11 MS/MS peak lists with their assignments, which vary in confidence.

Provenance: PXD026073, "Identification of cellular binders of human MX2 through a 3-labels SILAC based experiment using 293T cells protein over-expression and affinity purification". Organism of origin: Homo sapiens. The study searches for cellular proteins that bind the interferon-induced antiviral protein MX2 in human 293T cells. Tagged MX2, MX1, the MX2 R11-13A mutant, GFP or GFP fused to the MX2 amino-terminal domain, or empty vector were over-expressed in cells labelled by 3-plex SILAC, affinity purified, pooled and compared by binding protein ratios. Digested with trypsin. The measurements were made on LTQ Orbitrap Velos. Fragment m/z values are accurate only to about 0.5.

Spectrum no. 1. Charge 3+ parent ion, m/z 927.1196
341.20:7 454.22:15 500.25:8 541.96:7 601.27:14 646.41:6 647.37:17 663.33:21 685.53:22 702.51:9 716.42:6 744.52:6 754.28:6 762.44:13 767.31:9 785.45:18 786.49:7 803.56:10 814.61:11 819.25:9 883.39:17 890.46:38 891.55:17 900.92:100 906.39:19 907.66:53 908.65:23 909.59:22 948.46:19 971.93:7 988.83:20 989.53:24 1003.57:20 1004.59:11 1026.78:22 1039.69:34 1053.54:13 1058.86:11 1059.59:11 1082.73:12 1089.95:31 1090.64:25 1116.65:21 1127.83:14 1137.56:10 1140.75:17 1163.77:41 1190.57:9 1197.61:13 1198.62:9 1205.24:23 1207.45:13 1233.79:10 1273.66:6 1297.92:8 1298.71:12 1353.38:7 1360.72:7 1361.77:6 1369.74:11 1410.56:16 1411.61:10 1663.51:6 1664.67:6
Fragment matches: y7 at 1003.57 | y8 +L at 1116.65 | y16^2+ at 988.83 | y18^2+ +MA at 1089.95 | y19^2+ +T at 1140.75 | y20^2+ +E at 1205.24 | b4 at 500.25 | b5 +T at 601.27 | b7 +MA at 803.56 | b7-H2O at 785.45 | b7-H2O M+1 at 786.49 | y7 M+1 at 1004.59
First choice: QELETMAAISNTVQFLEEYC(cam)KFK (very weak, 20%) / HWDR(+6)ISELTGTPFDVESDSFC(cam)LR(+6) (very weak, 5%)

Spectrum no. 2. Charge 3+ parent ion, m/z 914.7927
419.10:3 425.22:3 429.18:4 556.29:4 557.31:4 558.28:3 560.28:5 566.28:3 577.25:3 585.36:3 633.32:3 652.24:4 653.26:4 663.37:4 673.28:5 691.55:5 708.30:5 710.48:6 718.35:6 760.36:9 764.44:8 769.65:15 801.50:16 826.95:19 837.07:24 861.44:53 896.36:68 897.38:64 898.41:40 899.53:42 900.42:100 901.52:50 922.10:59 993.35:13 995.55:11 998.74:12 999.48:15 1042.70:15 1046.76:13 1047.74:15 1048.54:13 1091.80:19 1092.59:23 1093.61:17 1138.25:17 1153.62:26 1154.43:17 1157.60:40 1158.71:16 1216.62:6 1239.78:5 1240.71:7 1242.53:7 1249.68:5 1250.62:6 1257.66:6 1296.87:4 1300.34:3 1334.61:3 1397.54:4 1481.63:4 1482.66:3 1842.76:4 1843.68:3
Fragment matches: y3 +PFR(+10) at 429.18 | y4 +M at 560.28 | y8 at 900.42 | y21^2+ at 1138.25 | b6 at 652.24 | b14^2+ at 801.50 | b15^2+ +A at 837.07 | b17 +AV at 1842.76 | b17^2+ at 922.10 | b21^2+ at 1091.80 | b22^2+ +M at 1157.60 | y23-H2O^2+ at 1250.62 | b11-NH3 at 1242.53 | b20-H2O^2+ at 1047.74 | y9 or b9 at 999.48 | y8 M+1 at 901.52 | b17 M+1 at 1843.68
First choice: HSQDLAFLSM(ox)LNDIAAVPATAMPFR(+10) (strong, 85%)
Calculated mass: 2741.3545 Da
Share of listed intensity explained: 39%
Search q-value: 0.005
Organism: Homo sapiens
Order taken from the database: H1-D4, L5-A6, F7-I14, A16-V17, P18-A21, P23-R25

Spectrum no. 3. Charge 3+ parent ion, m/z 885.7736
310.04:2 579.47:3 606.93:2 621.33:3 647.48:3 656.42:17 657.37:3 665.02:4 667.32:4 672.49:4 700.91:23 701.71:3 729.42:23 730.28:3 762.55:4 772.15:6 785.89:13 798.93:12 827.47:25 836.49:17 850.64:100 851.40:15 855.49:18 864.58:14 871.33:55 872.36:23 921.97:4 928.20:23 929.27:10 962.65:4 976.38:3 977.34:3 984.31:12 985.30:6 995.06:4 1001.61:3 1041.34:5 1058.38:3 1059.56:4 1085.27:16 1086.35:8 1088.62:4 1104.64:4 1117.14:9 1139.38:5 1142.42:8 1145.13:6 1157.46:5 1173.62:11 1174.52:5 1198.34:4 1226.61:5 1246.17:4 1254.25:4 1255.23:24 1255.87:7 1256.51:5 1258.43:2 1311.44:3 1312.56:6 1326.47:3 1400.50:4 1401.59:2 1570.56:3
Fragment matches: y2 +YK at 310.04 | y6 at 656.42 | y9 +KAD(me) at 984.31 | y11 +IT at 1198.34 | y13 +TT at 1400.50 | y13^2+ at 700.91 | b14^2+ at 729.42 | b16^2+ +IT at 836.49 | b23^2+ at 1173.62 | b6-H2O at 665.02 | b16-H2O^2+ at 827.47 | y15^2+ or b15^2+ at 785.89 | b10 or y10 at 1085.27 | b24^2+ or b12 at 1255.23 | y6 M+1 at 657.37 | y9 M+1 at 985.30 | y13 M+1 at 1401.59
First choice: M(ox)ETTFGPAFSAVTTITKAD(me)GTSTYK (moderate, 65%) / M(ox)ETTFGPAFSAVTTITK(me)ADGTSTYK (very weak, 25%)
Organism: Homo sapiens

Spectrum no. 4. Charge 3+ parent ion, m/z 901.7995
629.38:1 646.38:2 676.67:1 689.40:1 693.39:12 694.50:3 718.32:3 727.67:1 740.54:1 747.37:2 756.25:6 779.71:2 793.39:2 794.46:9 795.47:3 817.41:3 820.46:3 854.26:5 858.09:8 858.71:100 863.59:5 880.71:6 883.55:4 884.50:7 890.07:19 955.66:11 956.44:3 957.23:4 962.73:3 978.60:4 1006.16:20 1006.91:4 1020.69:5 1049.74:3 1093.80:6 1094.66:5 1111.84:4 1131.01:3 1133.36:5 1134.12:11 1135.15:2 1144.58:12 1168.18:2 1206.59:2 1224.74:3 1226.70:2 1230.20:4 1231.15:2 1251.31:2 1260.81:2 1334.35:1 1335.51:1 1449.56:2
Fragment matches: y6 at 693.39 | y7 +T at 794.46 | y9 +AL at 978.60 | b11 at 1206.59 | b15^2+ at 863.59 | b17^2+ +AL at 955.66 | b18^2+ +T at 1006.16 | b21^2+ +PNL at 1168.18 | b22^2+ +L at 1224.74 | y20-H2O^2+ at 1144.58 | b8-NH3 at 817.41 | b16-H2O^2+ at 890.07 | y6 M+1 at 694.50 | y7 M+1 at 795.47
First choice: ILGNTFGMC(cam)VLQDFEALTPNLLAR(+10) (strong, 90%)
Calculated mass: 2702.3799 Da
Share of listed intensity explained: 32%
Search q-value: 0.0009
Organism: Homo sapiens
Order taken from the database: I1-L11, Q12-E15, A16-L17, P19-L21, A23-R24

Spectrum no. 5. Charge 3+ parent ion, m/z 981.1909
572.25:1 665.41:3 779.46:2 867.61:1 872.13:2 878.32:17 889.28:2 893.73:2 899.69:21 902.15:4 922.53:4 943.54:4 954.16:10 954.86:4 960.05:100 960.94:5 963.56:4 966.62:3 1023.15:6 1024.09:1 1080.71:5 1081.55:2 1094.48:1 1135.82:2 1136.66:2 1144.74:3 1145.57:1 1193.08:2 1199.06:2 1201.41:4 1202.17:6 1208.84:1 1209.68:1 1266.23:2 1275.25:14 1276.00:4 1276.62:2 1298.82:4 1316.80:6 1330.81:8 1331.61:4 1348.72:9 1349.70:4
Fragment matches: -
First choice: unassigned

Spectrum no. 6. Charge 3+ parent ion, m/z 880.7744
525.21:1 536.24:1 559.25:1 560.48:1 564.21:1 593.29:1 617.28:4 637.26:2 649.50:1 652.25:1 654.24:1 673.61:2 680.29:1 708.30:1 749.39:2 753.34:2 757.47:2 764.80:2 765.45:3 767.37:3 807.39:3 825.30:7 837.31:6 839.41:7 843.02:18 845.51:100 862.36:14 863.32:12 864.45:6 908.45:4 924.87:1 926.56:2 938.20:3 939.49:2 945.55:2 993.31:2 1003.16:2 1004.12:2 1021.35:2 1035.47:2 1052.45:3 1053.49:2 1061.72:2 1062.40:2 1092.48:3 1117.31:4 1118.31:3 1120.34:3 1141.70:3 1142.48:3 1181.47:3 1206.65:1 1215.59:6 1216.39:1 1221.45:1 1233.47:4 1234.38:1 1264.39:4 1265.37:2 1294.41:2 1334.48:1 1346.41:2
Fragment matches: y7 at 825.30 | y9 +NL at 1052.45 | y10 +E at 1181.47 | b9 at 1120.34 | b15^2+ at 908.45 | y7-H2O at 807.39 | y9-NH3 at 1035.47 | b14-H2O^2+ or y21^3+ at 843.02 | y9 M+1 at 1053.49
First choice: IPFC(cam)DEVMQLLLENLGNENVHR (strong, 90%)
Calculated mass: 2639.2836 Da
Share of listed intensity explained: 16%
Organism: Homo sapiens
Order taken from the database: I1-Q9, N14-L15, G16-R22

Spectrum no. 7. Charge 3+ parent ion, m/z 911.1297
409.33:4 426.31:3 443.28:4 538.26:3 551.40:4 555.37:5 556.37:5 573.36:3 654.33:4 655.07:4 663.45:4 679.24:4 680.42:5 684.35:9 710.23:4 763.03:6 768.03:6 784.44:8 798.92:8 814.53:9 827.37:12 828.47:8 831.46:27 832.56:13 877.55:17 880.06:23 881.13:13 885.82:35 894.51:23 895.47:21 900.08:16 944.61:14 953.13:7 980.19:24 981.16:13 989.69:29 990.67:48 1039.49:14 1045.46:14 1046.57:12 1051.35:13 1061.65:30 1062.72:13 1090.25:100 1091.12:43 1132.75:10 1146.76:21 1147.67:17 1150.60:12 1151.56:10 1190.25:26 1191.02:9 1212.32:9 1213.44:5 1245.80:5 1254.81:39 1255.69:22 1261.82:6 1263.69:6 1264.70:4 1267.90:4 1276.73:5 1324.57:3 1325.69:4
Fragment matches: y4 at 551.40 | y5 +E at 680.42 | y6 +F at 827.37 | b4 at 443.28 | b11 at 1150.60 | b12 +I at 1263.69 | b18^2+ at 953.13 | b22^2+ at 1212.32 | b21-H2O^2+ at 1146.76 | b10 or y18^2+ at 1051.35 | y6 M+1 at 828.47 | b11 M+1 at 1151.56 | b12 M+1 at 1264.70
First choice: AEEITSDAAYVIQDLATLFEELQR(+6) (strong, 90%)
Calculated mass: 2730.3695 Da
Share of listed intensity explained: 13%
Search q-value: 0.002
Organism: Homo sapiens
Order taken from the database: A1-I4, T5-V11, Q13-L18, E21-L22, Q23-R24

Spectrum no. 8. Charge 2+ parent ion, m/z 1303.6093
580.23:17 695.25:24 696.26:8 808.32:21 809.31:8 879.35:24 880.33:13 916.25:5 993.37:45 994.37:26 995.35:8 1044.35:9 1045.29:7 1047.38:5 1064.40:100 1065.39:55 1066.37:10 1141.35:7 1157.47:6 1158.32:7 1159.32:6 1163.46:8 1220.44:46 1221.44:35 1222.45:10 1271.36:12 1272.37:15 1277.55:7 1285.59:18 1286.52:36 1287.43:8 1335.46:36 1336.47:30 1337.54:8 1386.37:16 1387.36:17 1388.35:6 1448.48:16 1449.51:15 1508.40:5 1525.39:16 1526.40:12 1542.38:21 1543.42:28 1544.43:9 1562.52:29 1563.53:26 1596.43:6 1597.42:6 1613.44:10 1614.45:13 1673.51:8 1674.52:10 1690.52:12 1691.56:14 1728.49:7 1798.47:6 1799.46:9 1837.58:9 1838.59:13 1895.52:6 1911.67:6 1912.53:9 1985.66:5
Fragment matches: y5 at 580.23 | y6 +D at 695.25 | y7 +L at 808.32 | y8 +A at 879.35 | y9 +N at 993.37 | y10 +A at 1064.40 | y11 +V at 1163.46 | y12 +G at 1220.44 | y13 +D at 1335.46 | y14 +L at 1448.48 | y15 +N at 1562.52 | y16 +Q at 1690.52 | y17 +F at 1837.58 | b7 at 916.25 | b8 +Q at 1044.35 | b9 +N at 1158.32 | b10 +L at 1271.36 | b11 +D at 1386.37 | b13 +GV at 1542.38 | b14 +A at 1613.44 | b16 +NA at 1798.47 | b17 +L at 1911.67 | y10-NH3 at 1047.38 | b9-NH3 at 1141.35 | b13-NH3 at 1525.39 | b14-NH3 at 1596.43 | y6 M+1 at 696.26 | y7 M+1 at 809.31 | y8 M+1 at 880.33 | y9 M+1 at 994.37 | b8 M+1 at 1045.29 | y10 M+1 at 1065.39 | b9 M+1 at 1159.32 | y12 M+1 at 1221.44 | y13 M+1 at 1336.47 | b11 M+1 at 1387.36 | y14 M+1 at 1449.51 | b13-NH3 M+1 at 1526.40 | y15 M+1 at 1563.53 | b14-NH3 M+1 at 1597.42 | y16 M+1 at 1691.56
First choice: IYDDDFFQNLDGVANALDNVDAR(+6) (very strong, 99%)
Calculated mass: 2605.2028 Da
Share of listed intensity explained: 76%
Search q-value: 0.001
Organism: Homo sapiens
Order taken from the database: I1-F6, N19-R23

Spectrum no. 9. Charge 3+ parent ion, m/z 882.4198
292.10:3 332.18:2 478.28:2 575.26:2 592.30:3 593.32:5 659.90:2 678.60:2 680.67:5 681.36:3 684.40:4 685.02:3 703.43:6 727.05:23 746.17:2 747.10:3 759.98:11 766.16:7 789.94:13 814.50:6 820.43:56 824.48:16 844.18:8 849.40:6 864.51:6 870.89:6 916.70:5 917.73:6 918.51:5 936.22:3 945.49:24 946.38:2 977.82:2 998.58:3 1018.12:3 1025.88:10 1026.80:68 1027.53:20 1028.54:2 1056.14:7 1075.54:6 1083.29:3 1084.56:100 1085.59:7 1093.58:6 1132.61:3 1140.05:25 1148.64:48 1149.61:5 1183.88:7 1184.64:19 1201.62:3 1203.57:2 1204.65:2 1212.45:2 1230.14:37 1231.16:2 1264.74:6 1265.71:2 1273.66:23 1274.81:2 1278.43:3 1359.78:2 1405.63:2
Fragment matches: y7 at 916.70 | y9 +SE at 1132.61 | y10 +A at 1203.57 | y11^2+ +D at 659.90 | y12 +S at 1405.63 | y12^2+ at 703.43 | y13^2+ +I at 759.98 | y14^2+ +E at 824.48 | y16^2+ +EI at 945.49 | y17^2+ +Y at 1026.80 | y18^2+ +D at 1084.56 | y19^2+ +Q at 1148.64 | y20^2+ +Y at 1230.14 | y20^3+ at 820.43 | y21^2+ +S at 1273.66 | b4 at 478.28 | b5 +D at 593.32 | b8 +YEI at 998.58 | b3-H2O at 332.18 | b5-H2O at 575.26
First choice: VSYQDYEIEISDASEVEK(cam)EINK (weak, 50%) / VSYQDYEIEISDASEVE(cam)KEINK (very weak, 10%) / VSYQDYEIEISDASEVEKE(cam)INK (very weak, 10%)

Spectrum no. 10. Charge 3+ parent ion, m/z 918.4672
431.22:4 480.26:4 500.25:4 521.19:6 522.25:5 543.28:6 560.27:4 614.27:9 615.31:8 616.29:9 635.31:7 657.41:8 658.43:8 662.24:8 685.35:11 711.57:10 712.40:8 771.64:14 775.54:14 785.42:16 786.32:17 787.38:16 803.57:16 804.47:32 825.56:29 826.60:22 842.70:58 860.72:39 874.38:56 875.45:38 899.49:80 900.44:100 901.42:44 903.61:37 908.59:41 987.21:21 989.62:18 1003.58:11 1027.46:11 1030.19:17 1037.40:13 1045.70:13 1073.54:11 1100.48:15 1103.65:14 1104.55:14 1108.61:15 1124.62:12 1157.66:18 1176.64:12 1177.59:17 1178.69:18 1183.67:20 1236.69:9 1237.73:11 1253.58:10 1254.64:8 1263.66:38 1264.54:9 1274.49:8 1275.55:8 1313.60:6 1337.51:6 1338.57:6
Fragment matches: y5 at 521.19 | y6 +N at 635.31 | y9 +PAA at 874.38 | y10 +I at 987.21 | y11 +L at 1100.48 | y12 +H at 1237.73 | b5 at 662.24 | y9 M+1 at 875.45
First choice: LIC(cam)C(cam)DILDVLDK(cm)HLIPAANTGESK (moderate, 75%)

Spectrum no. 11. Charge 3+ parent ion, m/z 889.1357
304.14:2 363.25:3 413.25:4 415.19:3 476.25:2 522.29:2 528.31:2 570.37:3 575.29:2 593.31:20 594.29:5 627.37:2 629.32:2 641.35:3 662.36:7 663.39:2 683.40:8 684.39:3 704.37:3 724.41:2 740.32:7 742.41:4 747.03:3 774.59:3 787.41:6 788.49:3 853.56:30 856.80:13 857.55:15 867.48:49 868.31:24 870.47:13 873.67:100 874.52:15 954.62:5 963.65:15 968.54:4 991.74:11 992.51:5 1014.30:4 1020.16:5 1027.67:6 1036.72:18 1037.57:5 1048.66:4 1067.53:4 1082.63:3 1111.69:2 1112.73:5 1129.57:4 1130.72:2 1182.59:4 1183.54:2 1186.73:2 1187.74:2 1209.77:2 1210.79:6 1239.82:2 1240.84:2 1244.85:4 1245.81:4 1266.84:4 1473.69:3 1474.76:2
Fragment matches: y4 at 522.29 | y5 +A at 593.31 | y7 +GH at 787.41 | y10 +TLQ at 1129.57 | y17^2+ at 963.65 | y18^2+ +I at 1020.16 | b6 at 627.37 | b7 +I at 740.32 | b18^2+ at 968.54 | b19^2+ +H at 1036.72 | b22^2+ +AFE at 1210.79 | y5 M+1 at 594.29 | y7 M+1 at 788.49 | y10 M+1 at 1130.72
First choice: IAAGEK(cam)IPLSQEEITLQGHAFEAR (weak, 55%)